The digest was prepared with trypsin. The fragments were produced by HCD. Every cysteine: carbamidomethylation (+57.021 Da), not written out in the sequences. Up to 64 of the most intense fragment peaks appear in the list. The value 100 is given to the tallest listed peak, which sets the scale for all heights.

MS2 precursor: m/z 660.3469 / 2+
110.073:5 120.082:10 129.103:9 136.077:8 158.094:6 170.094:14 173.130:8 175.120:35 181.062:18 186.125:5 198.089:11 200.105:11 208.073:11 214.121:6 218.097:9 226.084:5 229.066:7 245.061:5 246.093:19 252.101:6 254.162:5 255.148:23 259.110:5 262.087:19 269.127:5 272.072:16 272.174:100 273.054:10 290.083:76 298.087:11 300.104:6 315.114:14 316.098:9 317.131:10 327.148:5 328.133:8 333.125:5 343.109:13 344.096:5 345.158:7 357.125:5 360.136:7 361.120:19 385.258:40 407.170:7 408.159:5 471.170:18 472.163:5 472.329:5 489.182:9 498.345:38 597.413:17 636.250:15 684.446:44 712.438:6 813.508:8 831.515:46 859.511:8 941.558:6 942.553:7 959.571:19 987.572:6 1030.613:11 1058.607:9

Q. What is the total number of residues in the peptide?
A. 11 residues.

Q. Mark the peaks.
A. 175.120 -> y_1 | 272.174 -> y_2 | 385.258 -> y_3 | 498.345 -> y_4 | 597.413 -> y_5 | 684.446 -> y_6 | 831.515 -> y_7 | 959.571 -> y_8 | 1030.613 -> y_9 | 290.083 -> b_2 | 361.120 -> b_3 | 489.182 -> b_4 | 636.250 -> b_5 | 158.094 -> y_1-17 | 254.162 -> y_2-18 | 255.148 -> y_2-17 | 813.508 -> y_7-18 | 941.558 -> y_8-18 | 942.553 -> y_8-17 | 272.072 -> b_2-18 | 273.054 -> b_2-17 | 343.109 -> b_3-18 | 344.096 -> b_3-17 | 471.170 -> b_4-18 | 262.087 -> a_2 | 333.125 -> a_3 | 200.105 -> internal AQ | 120.082 -> Imm-F

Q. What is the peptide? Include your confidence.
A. (+43.01)-N(+0.98)MAQFSVLLPR
Estimated confidence: confident, 99%

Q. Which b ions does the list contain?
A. b2, b3, b4 and b5.

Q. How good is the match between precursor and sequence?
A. By calculation the m/z is 660.3425, which means an error of +6.7 ppm.

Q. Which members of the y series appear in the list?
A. y1, y2, y3, y4, y5, y6, y7, y8 and y9.

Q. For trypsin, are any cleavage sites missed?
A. No site was missed.